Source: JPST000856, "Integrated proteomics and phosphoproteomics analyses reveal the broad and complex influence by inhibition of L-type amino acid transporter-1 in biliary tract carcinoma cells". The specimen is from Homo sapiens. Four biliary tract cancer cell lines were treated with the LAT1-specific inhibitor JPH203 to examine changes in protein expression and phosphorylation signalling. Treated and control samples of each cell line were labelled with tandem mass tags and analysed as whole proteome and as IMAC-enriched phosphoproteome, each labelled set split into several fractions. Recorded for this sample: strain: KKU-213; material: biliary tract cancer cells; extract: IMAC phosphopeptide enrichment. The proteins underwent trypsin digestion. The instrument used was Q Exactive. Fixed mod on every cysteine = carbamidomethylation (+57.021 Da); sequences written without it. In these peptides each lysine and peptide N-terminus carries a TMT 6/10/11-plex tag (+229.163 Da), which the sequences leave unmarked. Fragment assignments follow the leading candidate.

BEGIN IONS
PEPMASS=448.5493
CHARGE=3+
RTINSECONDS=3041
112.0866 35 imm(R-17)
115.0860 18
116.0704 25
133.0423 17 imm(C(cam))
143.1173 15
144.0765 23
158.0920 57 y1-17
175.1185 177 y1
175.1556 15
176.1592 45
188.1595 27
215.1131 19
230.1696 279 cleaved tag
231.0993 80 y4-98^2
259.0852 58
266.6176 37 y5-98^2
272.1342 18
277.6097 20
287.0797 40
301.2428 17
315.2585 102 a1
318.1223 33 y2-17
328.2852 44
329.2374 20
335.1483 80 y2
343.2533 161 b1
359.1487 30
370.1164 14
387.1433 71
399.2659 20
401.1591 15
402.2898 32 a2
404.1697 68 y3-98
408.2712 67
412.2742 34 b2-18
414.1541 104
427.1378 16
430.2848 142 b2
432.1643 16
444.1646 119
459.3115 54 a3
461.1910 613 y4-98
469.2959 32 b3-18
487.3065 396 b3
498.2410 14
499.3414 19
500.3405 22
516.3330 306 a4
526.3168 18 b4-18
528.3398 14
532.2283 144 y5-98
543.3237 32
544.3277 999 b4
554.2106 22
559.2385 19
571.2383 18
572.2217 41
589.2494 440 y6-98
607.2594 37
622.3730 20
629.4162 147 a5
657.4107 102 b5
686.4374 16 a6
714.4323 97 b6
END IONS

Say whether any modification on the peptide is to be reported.
Yes, list phosphorylation on S9.

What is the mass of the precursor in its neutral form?
1342.626 Da [(m/z − 1.00728) × 3].

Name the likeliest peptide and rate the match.
LSGGLGAGS(ph)CR
Certainty: 0.99

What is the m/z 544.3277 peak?
That's b4 at m/z 544.3277, in other words the first 4 residues (LSGG), charge 1+.